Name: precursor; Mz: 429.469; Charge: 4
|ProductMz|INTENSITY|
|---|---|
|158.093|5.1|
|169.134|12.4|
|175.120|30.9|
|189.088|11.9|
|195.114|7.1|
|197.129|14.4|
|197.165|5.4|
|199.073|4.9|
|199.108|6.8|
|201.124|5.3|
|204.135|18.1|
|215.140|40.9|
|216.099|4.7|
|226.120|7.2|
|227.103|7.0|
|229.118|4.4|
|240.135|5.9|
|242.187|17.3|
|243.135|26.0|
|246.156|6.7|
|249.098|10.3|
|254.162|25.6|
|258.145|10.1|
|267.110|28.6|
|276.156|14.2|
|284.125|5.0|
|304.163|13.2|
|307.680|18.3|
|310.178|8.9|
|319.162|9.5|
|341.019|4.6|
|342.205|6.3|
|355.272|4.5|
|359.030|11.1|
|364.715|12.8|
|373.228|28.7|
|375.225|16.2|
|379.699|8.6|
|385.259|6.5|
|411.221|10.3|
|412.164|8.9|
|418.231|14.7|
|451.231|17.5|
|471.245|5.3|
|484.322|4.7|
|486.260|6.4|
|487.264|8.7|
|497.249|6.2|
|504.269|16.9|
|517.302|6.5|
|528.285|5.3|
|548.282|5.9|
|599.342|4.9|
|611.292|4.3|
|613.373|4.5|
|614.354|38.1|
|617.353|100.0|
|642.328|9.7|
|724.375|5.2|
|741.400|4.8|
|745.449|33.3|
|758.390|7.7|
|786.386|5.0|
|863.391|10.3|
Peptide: RPQDNLKPEGEFER (confident)
PTMs: none
Elemental formula: C73H115N23O25
Theoretical neutral mass: 1713.8434 Da
Share of listed intensity explained: 15%
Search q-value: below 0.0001
Marked peaks: 175.12 = y(1)+, 304.16 = y(2)+, 451.23 = y(3)+, 226.12 = y(3)++, 863.39 = y(7)+, 254.16 = b(2)+, 497.25 = b(4)+, 611.29 = b(5)+, 724.38 = b(6)+, 158.09 = y(1)-NH3+

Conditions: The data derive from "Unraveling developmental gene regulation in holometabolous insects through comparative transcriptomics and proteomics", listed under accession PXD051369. Biological source: Bombyx mori. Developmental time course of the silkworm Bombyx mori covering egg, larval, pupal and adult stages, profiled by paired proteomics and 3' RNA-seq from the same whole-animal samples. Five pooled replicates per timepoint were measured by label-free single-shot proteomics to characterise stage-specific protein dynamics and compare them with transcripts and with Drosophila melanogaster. Protease for the digest: trypsin. Instrument and fragmentation method: Orbitrap Exploris 480, HCD.